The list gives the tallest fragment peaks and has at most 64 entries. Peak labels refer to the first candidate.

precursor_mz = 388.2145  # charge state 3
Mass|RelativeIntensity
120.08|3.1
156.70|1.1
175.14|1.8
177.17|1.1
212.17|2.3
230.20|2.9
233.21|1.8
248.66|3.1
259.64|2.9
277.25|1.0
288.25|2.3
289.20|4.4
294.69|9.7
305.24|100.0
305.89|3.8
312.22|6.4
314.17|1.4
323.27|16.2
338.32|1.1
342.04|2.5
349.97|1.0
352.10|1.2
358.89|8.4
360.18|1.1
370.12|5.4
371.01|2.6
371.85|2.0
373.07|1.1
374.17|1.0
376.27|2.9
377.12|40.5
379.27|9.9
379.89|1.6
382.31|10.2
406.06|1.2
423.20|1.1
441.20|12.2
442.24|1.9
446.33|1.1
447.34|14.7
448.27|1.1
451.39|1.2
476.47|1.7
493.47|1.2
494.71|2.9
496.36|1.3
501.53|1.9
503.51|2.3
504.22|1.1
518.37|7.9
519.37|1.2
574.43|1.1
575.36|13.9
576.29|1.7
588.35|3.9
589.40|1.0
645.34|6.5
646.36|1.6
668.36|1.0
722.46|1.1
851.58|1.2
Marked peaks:
ion	m/z
y2+ +HR	312.22
y3+ +E	441.20
y4+ +F	588.35
y4++	294.69
y5+ +G	645.34
y5++	323.27
y6++ +A	358.89
b1+ +(+304.21)-A	376.27
b2+ +A	447.34
b3+ +A	518.37
b4+ +G	575.36
b4++	288.25
b7++ +FEH	494.71
p-H2O+++	382.31
F immonium	120.08
y3+ iso1	442.24
b2+ iso1	448.27
b3+ iso1	519.37
b4+ iso1	576.29
y4+ iso1	589.40
y5+ iso1	646.36
Match: (+304.21)-AAAGFEHR
Estimated probability: 99%
Other candidates: -
Modified residues: a TMTpro tag on the N-terminus
Molecular formula: C45[13C]7H80N14[15N]2O14
Cleavages seen: 7 of 7
Order not fixed by the main ion series: none

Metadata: Species of origin: Drosophila melanogaster. The study maps proteins in proximity to the receptor tyrosine kinase Alk in the Drosophila larval brain by in vivo proximity labelling with BirA*, TurboID and miniTurbo fused to endogenous Alk via CRISPR/Cas9 knock-in. Biotinylated proteins were enriched on streptavidin and quantified by multiplexed TMTpro LC-MS/MS against control brains. Recorded for this sample: material: larval brain; extract: streptavidin pull-down of biotinylated proteins. The protease here was trypsin. Instrument = Orbitrap Fusion Lumos; fragmentation = CID. Fragment m/z values are accurate only to about 0.5.